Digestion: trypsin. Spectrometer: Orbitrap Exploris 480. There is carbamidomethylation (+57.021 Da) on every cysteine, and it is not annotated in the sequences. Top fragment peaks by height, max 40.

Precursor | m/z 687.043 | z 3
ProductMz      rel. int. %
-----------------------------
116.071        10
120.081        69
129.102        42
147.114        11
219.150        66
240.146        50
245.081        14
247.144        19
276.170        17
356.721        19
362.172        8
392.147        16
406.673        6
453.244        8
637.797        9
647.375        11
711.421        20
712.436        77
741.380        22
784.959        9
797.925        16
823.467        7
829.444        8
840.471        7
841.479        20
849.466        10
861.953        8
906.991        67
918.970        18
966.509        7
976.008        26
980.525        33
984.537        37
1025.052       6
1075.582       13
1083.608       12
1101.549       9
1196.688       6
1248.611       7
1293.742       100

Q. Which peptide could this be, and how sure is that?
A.
1. VFDEFKPLVE[+14.0157]EPQNLIK (confidence 90%)

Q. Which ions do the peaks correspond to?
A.
120.08	immonium F
129.10	y1-H2O
147.11	y1
219.15	a2
247.14	b2
276.17	internal FK
356.72	y6++
362.17	b3
392.15	internal FDE
453.24	internal PQNL
647.38	y11++
711.42	y12++
712.44	y6
784.96	y13++
823.47	y7-H2O
840.47	y14-H2O++
841.48	y7
906.99	y15++
980.53	y16++
984.54	y8
1075.58	b9
1083.61	y9
1196.69	y10
1293.74	y11